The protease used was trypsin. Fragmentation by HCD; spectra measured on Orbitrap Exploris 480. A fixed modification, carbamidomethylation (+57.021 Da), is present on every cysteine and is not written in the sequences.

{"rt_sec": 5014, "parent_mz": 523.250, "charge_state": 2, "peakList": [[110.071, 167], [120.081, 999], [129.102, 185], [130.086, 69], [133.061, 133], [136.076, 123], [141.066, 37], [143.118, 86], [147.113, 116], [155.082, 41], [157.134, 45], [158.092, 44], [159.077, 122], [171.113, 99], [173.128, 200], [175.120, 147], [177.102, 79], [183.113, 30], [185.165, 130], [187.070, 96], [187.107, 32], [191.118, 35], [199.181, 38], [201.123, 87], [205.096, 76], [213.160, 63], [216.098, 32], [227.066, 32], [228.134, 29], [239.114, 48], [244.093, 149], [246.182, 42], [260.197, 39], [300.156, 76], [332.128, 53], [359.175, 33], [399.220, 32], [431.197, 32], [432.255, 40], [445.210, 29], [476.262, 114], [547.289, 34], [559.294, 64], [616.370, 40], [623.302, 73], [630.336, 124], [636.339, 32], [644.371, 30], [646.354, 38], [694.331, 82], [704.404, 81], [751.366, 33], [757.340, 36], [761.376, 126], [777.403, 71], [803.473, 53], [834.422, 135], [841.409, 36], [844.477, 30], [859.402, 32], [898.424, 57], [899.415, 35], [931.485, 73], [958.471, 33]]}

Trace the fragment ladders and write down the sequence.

The neutral mass is 1044.485 Da for the 2+ precursor at m/z 523.250.

We read the y series from the C-terminus, starting from water plus a proton (19.018):
y1 175.120: +156.102 = R
y(n) 476.262: +301.142 = residues not identified by this step
y(n) 623.302: +147.040 = M(+15.99)
y(n) 694.331: +71.029 = A
y(n) 841.409: +147.078 = F
y(n) 898.424: +57.015 = G
What remains between the final y ion and the whole peptide (MH+)? 147.07 = F

These steps get as far as FGFAM(+15.99)[301.142]R, leaving the gaps open.

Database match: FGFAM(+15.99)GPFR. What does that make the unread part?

Gap 301.142 -> GPF (301.143)
Its calculated mass is 1044.485 Da, and the precursor gives 1044.485.

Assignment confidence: firm, 99%
Ions assigned: 120.081 = Imm-F, 175.120 = y1, 834.422 = y8-CH4SO, 630.336 = y6-CH4SO, 476.262 = y4, 694.331 = y6, 177.102 = a2, 205.096 = b2, 623.302 = y5, 777.403 = y7-CH4SO, 898.424 = y8, 158.092 = y1-NH3, 841.409 = y7